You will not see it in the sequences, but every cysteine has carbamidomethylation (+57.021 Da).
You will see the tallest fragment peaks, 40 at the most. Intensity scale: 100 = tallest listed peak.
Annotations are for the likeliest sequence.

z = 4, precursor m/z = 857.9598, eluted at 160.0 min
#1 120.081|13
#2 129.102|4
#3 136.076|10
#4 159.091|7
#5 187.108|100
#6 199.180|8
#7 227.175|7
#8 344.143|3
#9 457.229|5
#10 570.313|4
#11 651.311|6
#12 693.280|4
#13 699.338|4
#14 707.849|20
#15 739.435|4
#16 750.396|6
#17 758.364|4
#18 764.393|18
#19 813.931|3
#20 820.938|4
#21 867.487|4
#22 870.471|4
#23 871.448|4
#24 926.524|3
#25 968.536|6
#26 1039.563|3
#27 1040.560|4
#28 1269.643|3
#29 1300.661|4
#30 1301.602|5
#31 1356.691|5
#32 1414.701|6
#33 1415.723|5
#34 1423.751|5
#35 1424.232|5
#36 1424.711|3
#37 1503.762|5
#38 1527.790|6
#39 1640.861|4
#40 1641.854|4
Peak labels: y2 187.11, y7 739.44, b2 227.18, b4 457.23, b5 570.31, b11 1300.66, b12 1414.70, b12++ 707.85, b13 1527.79, b13++ 764.39, b14 1640.86, b14++ 820.94, b15++ 870.47, b12-NH3++ 699.34, a2 199.18, int LDD 344.14, immonium F 120.08, immonium W 159.09, b14 M+1 1641.85
Best match: ILDDLSPRDQFNLIVFSTEATQWRPSLVPA 90%
Molecular formula: C156H242N40O47; Calculated mass: 3427.7776 Da; Backbone bonds with an ion: 10 of 29; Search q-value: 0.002; From protein: Inter-alpha-trypsin inhibitor heavy chain H4 (ITIH4, Q14624); Location: 300-329; Observed mass: 3427.810 Da; Specificity: one end was not made by the enzyme; Stretches of unproven order: S6-F11, F16-W23, R24-V28, P29-A30

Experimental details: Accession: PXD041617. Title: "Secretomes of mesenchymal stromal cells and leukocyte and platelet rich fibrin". The analysed material came from Homo sapiens. Protein cleavage by trypsin. How were the spectra acquired? On LTQ Orbitrap Elite, using HCD.